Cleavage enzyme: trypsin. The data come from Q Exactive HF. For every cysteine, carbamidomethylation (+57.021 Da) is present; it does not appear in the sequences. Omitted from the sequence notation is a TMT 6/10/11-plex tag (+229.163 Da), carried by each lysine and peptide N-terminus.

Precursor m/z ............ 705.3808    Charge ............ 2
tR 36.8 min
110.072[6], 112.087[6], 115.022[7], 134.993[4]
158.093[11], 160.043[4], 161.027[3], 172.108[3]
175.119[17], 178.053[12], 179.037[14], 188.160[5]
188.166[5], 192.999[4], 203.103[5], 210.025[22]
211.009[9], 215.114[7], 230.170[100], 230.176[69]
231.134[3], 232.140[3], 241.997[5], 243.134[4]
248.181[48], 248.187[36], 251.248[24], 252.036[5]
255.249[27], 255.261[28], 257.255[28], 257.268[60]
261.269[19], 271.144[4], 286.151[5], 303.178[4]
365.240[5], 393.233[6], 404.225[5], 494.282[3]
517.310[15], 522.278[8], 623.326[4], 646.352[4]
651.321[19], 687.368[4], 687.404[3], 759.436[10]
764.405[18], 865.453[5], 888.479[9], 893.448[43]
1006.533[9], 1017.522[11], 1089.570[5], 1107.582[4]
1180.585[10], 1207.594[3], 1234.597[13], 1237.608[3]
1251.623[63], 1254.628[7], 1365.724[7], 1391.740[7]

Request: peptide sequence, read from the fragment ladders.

The 2+ precursor ion, m/z 705.3808, has neutral mass 1408.747 Da.

For the y series, read from the C-terminus and start from water plus a proton (19.018):
y1 175.119: +156.101 = R
y2 232.140: +57.021 = G
y3 303.178: +71.038 = A
y4 404.225: +101.047 = T
y5 517.310: +113.085 = L/I
y6 646.352: +129.042 = perhaps E
y7 759.436: +113.084 = L/I
y8 888.479: +129.043 = E
y9 1017.522: +129.043 = perhaps E
Last y -> MH+ (whole peptide): 392.23 = Y with the terminal +229.16

In the b series, reading runs from the N-terminus and begins at a proton (1.007):
b1 393.233: +392.226 = Y with the terminal +229.16
b2 522.278: +129.045 = perhaps E
b3 651.321: +129.043 = E
b4 764.405: +113.084 = L/I
b5 893.448: +129.043 = perhaps E
b6 1006.533: +113.085 = L/I
b7 1107.582: +101.049 = T
(MH+ - H2O) less the final b ion: 284.16 = possibly Q + R (order not shown)

That gives Y[129.045]EL[129.043]LTAGR; these steps do not settle the rest. Mass does not tell L from I, so L stands for either.

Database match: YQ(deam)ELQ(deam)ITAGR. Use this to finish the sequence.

129.045 = Q(deam) (calculated 129.043)
129.043 = Q(deam) (calculated 129.043)
Total: 1408.740 Da calculated, 1408.747 Da from the precursor.

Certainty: 99%
Fragment annotation: intact tag at 230.170 | b5 at 893.448 | b3 at 651.321 | b4 at 764.405 | y1 at 175.119 | y5 at 517.310 | y9 at 1017.522 | y1-NH3 at 158.093 | y7 at 759.436 | b6 at 1006.533 | y8 at 888.479 | b2 at 522.278 | y2-NH3 at 215.114 | immonium R-NH3 at 112.087 | b1 at 393.233 | b7-H2O at 1089.570 | y3-NH3 at 286.151 | y4 at 404.225 | a5 at 865.453 | a1 at 365.240 | y6 at 646.352 | y3 at 303.178 | b7 at 1107.582 | a3 at 623.326 | a2 at 494.282 | y2 at 232.140